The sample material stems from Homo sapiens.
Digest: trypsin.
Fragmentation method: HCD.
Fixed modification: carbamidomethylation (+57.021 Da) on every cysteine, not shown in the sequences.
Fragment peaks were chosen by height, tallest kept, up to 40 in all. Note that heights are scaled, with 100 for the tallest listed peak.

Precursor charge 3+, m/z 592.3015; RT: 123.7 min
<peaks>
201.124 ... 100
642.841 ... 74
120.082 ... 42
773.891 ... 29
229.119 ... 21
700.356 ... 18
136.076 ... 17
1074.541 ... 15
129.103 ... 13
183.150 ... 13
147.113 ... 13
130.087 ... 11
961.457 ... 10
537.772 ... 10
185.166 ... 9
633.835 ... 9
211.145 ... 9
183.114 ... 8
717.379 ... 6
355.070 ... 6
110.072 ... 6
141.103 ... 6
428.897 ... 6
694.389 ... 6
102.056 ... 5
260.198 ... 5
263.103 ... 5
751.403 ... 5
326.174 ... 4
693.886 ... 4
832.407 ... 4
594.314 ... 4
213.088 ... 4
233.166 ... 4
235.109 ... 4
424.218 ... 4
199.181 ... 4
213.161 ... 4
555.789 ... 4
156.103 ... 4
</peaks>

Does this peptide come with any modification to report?
No modification to report.

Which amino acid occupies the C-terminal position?
Lysine, written K.

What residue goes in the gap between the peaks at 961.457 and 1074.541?
Delta = 113.084; match: leucine or isoleucine (L/I) (residue mass 113.084).

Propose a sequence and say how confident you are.
DLFDPIIEDRHGGYK
Probability correct: 0.99

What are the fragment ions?
102.056 [immonium E], 110.072 [immonium H], 120.082 [immonium F], 129.103 [y1-H2O], 130.087 [y1-NH3], 136.076 [immonium Y], 147.113 [y1], 183.150 [int. PI-CO], 201.124 [a2], 211.145 [int. PI], 213.088 [int. DP], 229.119 [b2], 235.109 [int. FD-CO], 263.103 [int. FD], 326.174 [int. DPI], 424.218 [y4], 537.772 [y9(2+)], 594.314 [y10(2+)], 633.835 [y11-H2O(2+)], 642.841 [y11(2+)], 700.356 [y12(2+)], 717.379 [y6], 773.891 [y13(2+)], 832.407 [y7], 961.457 [y8], 1074.541 [y9]